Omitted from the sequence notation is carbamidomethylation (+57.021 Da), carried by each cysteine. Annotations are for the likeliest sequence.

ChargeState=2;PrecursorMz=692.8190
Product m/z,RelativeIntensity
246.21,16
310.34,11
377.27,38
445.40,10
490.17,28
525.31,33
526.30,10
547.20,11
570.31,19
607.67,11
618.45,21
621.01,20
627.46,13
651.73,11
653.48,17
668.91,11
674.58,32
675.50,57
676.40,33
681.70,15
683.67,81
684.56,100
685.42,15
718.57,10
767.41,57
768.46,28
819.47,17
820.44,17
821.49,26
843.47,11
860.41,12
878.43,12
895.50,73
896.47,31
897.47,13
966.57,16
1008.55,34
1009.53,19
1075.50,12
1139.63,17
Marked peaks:
246.21,b2+
310.34,y2+
377.27,b3+
490.17,b4+
525.31,y4+
526.30,y4+ M+1
570.31,y9++
618.45,b5+ or y10-H2O++
627.46,y10++
653.48,y5+
683.67,precursor-H2O++
767.41,y6+
768.46,y6+ M+1
843.47,b7-NH3+
860.41,b7+
878.43,y7-NH3+
895.50,y7+
896.47,y7+ M+1
1008.55,y8+
1009.53,y8+ M+1
1075.50,b9+
1139.63,y9+
Best hit: MNMIQNQSQYK (confidence 0.99)
Modifications: none
Elemental formula: C57H93N17O19S2
Calculated monoisotopic mass: 1383.6275 Da
Precursor mass error: -2.9 ppm
Bonds covered: 8 of 10
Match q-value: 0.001

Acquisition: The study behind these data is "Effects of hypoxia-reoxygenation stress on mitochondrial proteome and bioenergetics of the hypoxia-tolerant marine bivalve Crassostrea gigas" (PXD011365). Biological source: Magallana gigas. Conditions of this sample: material: gill mitochondria; extract: phosphoprotein-enriched mitochondrial proteins. Digestion of the proteins employed trypsin. Fragment m/z values are accurate only to about 0.5.